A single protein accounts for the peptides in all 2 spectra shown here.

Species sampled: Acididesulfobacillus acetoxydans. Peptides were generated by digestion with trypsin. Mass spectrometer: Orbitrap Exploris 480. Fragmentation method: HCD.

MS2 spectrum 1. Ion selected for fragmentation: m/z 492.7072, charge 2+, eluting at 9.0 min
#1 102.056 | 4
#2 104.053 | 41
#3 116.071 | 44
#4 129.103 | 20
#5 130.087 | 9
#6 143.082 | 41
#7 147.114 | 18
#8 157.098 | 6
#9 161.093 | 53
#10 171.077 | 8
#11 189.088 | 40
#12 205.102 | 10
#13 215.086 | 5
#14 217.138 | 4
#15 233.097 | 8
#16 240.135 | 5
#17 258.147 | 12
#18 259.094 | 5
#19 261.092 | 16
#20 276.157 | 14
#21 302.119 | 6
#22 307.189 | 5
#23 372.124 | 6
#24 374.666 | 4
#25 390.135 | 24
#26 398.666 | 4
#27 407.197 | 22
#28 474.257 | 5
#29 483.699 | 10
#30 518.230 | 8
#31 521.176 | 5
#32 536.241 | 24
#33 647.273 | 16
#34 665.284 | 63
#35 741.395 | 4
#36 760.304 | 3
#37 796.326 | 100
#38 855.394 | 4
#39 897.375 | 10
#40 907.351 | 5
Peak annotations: 147.11 = y1 +K, 276.16 = y2 +E, 407.20 = y3 +M, 536.24 = y4 +E, 665.28 = y5 +E, 796.33 = y6 +M, 398.67 = y6(2+), 897.38 = y7 +T, 189.09 = b2 +ST, 129.10 = y1-H2O, 130.09 = y1-NH3, 258.15 = y2-H2O, 518.23 = y4-H2O, 647.27 = y5-H2O, 171.08 = b2-H2O, 302.12 = b3-H2O, 161.09 = a2, 483.70 = precursor-H2O(2+), 205.10 = int(TM-CO), 215.09 = int(TM-H2O), 233.10 = int(TM), 259.09 = int(EE), 261.09 = int(ME), 372.12 = int(MEE-H2O), 390.14 = int(MEE), 521.18 = int(MEEM), 102.06 = immonium E, 104.05 = immonium M
Best candidate: STMEEMEK (0.99)

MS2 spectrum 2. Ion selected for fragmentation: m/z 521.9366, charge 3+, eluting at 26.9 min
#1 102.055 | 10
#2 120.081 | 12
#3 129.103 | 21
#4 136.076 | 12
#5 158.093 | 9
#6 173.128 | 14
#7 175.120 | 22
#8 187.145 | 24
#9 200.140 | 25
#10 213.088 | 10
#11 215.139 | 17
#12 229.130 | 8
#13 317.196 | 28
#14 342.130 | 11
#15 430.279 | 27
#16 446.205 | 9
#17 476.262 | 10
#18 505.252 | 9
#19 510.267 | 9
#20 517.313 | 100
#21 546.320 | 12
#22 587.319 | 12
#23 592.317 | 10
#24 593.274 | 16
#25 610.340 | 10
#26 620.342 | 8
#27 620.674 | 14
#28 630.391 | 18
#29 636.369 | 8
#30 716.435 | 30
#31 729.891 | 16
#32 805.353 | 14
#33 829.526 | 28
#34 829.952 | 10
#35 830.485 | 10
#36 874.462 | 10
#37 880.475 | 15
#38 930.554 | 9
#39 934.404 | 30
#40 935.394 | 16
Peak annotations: 175.12 = y1 +R, 317.20 = y3 +AA, 430.28 = y4 +L, 517.31 = y5 +S, 630.39 = y6 +I, 874.46 = y8 +DE, 446.21 = b4, 593.27 = b5 +F, 805.35 = b7 +PD, 934.40 = b8 +E, 158.09 = y1-NH3, 229.13 = y2-NH3, 213.09 = int(PD), 342.13 = int(PDE), 102.06 = immonium E, 120.08 = immonium F
Best candidate: KMADFPDEISLAAR (0.99)

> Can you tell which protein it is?
Arginine--tRNA ligase (argS, A0A8S0W6D8).

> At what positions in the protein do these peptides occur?
STMEEMEK (277-284), KMADFPDEISLAAR (484-497).

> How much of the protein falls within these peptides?
A total of 22 of 561 residues (4%).